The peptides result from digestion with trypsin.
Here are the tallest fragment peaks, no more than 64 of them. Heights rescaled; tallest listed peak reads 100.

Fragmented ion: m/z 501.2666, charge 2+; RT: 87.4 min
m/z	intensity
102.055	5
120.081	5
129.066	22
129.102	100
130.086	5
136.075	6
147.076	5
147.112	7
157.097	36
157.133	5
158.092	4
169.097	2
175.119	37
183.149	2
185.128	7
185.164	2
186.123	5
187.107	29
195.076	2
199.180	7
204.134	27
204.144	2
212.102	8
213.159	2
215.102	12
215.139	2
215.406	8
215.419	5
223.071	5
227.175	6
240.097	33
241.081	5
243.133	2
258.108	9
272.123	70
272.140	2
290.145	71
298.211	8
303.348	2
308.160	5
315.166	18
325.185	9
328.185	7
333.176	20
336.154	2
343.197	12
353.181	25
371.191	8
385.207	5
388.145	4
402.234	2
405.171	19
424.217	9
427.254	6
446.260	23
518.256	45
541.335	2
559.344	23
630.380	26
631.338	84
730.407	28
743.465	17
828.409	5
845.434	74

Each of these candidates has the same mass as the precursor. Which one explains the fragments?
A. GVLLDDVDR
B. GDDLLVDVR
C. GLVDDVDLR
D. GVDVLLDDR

D fits best. b and y ion matches: 4 for A, 1 for B, 2 for C and 10 for D.

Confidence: firm
Identified fragments:
ion	m/z
a2	129.102
y5	631.338
y7	845.434
y2	290.145
b3	272.123
y4	518.256
y1	175.119
b2	157.097
int(VD-CO)	187.107
y6	730.407
b4-H2O	353.181
y3	405.171
int(VD)	215.102
a4	343.197
b4	371.191
int(DVL)	328.185
int(LL-CO)	199.180
int(VDVL)	427.254
int(LL)	227.175
y7-NH3	828.409
y3-NH3	388.145
y1-NH3	158.092
int(VL)	213.159
int(VL-CO)	185.164